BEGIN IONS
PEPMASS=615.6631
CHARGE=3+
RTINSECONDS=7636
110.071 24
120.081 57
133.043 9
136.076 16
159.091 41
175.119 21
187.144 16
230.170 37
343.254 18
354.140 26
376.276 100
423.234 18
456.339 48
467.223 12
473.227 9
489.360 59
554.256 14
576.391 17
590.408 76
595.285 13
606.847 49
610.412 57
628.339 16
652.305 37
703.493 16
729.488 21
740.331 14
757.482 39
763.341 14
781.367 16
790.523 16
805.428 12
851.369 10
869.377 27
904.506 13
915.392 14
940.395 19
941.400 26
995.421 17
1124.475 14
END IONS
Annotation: 110.071 is immonium H, 159.091 is immonium W, 230.170 is cleaved tag, 354.140 is b3, 376.276 is y1, 467.223 is b4, 489.360 is y2, 554.256 is b5, 590.408 is y3, 703.493 is y4, 740.331 is b6, 790.523 is y5, 851.369 is b7-18, 869.377 is b7, 1124.475 is b9-18
Ranking:
#1 TDHLSWEWSLTIK(tmt) | 99%
Bonds covered: 10 of 12; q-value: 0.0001; Protein: Rho GDP-dissociation inhibitor 1 (ARHGDIA, A0ABI7YR66); Residues: 243-255; Precursor neutral mass: 1843.967 Da

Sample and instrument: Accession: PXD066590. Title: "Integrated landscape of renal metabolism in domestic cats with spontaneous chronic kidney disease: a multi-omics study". Species of origin: Felis catus. Experimental condition: material: kidney medulla. The enzyme used for digestion was trypsin. MS instrument: Orbitrap Fusion Lumos.